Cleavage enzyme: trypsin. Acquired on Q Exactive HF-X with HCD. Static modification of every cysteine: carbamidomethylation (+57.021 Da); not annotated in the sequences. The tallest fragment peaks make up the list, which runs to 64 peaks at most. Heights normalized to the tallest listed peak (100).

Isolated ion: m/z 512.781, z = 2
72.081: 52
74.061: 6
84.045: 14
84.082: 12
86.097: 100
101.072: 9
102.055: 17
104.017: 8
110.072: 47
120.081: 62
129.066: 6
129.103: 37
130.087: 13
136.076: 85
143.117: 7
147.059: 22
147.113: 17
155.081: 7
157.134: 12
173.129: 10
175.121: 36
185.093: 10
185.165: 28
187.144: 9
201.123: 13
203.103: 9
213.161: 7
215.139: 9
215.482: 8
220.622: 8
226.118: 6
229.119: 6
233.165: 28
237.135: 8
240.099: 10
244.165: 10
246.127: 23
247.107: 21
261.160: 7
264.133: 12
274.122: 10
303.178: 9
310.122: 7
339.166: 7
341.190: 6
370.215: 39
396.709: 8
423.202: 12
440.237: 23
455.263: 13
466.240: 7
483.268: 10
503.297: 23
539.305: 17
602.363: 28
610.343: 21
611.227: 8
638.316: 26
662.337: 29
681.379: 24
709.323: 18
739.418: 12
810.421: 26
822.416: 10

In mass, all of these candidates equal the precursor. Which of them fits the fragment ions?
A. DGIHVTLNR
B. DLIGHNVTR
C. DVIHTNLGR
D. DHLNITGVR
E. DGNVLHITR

A, that is, DGIHVTLNR.

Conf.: 0.98
Fragment assignments: 86.097 imm L/I | 72.081 imm V | 110.072 imm H | 370.215 y6++ | 175.121 y1 | 602.363 y5 | 503.297 y4 | 455.263 y8++ | 423.202 b4 | 739.418 y6 | 74.061 imm T